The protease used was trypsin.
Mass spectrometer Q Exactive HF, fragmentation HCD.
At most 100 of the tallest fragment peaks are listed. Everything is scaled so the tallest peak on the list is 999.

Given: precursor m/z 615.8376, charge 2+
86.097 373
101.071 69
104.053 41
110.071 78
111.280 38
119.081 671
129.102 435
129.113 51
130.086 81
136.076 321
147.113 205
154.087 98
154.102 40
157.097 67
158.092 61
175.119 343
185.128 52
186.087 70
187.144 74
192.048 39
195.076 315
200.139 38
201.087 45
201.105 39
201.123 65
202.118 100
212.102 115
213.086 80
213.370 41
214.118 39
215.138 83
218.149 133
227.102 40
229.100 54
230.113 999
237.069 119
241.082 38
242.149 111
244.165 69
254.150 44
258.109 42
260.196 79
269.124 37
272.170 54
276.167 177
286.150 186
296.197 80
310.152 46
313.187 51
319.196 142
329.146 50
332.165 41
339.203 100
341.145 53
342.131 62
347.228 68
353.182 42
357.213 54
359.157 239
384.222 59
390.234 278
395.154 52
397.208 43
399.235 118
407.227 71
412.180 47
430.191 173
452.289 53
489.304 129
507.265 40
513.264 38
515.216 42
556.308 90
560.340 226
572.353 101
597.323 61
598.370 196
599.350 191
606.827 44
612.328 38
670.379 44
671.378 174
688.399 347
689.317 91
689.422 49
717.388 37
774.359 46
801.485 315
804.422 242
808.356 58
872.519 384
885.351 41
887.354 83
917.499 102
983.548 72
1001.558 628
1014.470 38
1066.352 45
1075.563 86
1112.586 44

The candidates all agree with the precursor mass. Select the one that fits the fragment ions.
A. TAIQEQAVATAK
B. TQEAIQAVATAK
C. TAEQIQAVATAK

TQEAIQAVATAK, labeled B.

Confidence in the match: very strong, 99%
Labelled peaks:
147.113	y1
218.149	y2
319.196	y3
390.234	y4
489.304	y5
560.340	y6
688.399	y7
801.485	y8
872.519	y9
1001.558	y10
230.113	b2
359.157	b3
430.191	b4
129.102	y1-H2O
130.086	y1-NH3
200.139	y2-H2O
201.123	y2-NH3
670.379	y7-H2O
671.378	y7-NH3
983.548	y10-H2O
1112.586	y11-NH3
556.308	y11-H2O++
212.102	b2-H2O
213.086	b2-NH3
341.145	b3-H2O
342.131	b3-NH3
412.180	b4-H2O
202.118	a2
606.827	precursor-H2O++
185.128	internal AI
201.087	internal EA
242.149	internal IQ
258.109	internal QE
313.187	internal AIQ
329.146	internal QEA
384.222	internal AIQA
86.097	immonium L/I
101.071	immonium Q
Probable second peptide in the scan: GVGTLSNTGNIAK, charge 2, m/z 616.34; its peaks: b2 157.097, b3 214.118, y7 717.388, y8 804.422, y9 917.499